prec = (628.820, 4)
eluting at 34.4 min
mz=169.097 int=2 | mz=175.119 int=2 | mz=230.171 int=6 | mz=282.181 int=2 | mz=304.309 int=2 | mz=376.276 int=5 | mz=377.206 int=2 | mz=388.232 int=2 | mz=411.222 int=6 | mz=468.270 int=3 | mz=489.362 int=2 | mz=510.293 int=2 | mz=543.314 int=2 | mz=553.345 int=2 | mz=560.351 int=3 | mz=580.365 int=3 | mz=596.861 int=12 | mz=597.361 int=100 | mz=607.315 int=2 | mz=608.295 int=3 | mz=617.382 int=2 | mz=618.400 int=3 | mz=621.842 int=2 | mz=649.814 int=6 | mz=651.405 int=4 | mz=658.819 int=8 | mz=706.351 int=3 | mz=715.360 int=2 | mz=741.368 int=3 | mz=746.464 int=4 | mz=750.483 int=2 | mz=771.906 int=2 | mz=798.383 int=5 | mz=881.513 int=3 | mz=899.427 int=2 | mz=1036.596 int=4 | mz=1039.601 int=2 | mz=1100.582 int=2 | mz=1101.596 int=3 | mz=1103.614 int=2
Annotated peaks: 175.119 y1+, 468.270 y4+, 741.368 y7+, 798.383 y8+, 608.295 b8++, 658.819 b9++, 715.360 b10++, 771.906 b11++, 649.814 b9-H2O++, 706.351 b10-H2O++, 560.351 a3+, 230.171 intact tag
Shortlist:
1. [+229.1629]-VVC[+57.0215]FNHDNTLLATGGTDGHVR | fairly confident
PTMs: a TMT 6/10/11-plex tag on the N-terminus and carbamidomethylation on C3
Molecular formula: C104[13C]4H171N32[15N]O34S
Calculated monoisotopic mass: 2511.2491 Da
Share of listed intensity explained: 19%
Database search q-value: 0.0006
Measured neutral mass: 2511.251 Da
Probable co-eluting peptide: [+229.1629]-M[+15.9949]MVAGFK[+229.1629] (2+, m/z 629.36): 376.276 y1+, 580.365 y3+, 607.315 b3+, 651.405 y4+, 881.513 y6+

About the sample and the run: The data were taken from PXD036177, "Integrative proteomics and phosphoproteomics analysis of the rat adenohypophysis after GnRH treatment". The sample analysed here came from Rattus norvegicus. Experimental condition: material: adenohypophysis; multiplexed conditions: negative control and GnRH (gonadorelin) treated. Protein cleavage by trypsin. Mass spectrometer Q Exactive HF, fragmentation HCD.